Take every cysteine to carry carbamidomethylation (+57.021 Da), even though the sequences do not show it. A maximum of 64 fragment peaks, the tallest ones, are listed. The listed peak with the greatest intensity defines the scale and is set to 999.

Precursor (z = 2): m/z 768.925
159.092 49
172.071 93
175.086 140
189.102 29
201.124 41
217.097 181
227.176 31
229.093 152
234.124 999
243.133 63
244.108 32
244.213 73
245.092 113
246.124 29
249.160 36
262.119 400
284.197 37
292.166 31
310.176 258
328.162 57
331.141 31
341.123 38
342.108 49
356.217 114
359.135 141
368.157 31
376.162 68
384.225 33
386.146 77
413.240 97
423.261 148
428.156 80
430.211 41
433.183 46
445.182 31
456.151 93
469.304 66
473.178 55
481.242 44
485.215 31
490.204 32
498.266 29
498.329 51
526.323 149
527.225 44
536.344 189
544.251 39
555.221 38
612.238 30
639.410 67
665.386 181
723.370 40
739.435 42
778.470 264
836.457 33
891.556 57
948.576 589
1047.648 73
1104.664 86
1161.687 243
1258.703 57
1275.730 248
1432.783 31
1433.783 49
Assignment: NFNGGVGIIELLYK
Posterior probability: 0.99
PTMs: none
Monoisotopic mass: 1535.8348 Da
Explained intensity: 74%
Fragment matches:
172.07	internal-NG
227.18	internal-II
229.09	internal-NGG
234.12	a2+
243.13	internal-IE
244.11	b2-H2O+
245.09	b2-NH3+
262.12	b2+
284.20	internal-GII
292.17	y2-H2O+
310.18	y2+
328.16	internal-NGGV
356.22	internal-IIE
359.14	b3-NH3+
376.16	b3+
413.24	internal-GIIE
423.26	y3+
433.18	b4+
469.30	internal-IIEL
473.18	b5-NH3+
490.20	b5+
536.34	y4+
665.39	y5+
778.47	y6+
891.56	y7+
948.58	y8+
1047.65	y9+
1104.66	y10+
1161.69	y11+
1258.70	y12-NH3+
1275.73	y12+

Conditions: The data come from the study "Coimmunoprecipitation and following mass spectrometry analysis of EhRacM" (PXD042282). The material is from Entamoeba histolytica HM-1:IMSS. Sample details: strain: HM-1:IMSS; material: trophozoites; genotype: HA-EhRacM overexpression; treatment: DSP crosslinking; medium: BIS medium; extract: anti-HA co-immunoprecipitation eluate. Protein digestion was performed with trypsin. The peptides were measured on Orbitrap Fusion Lumos.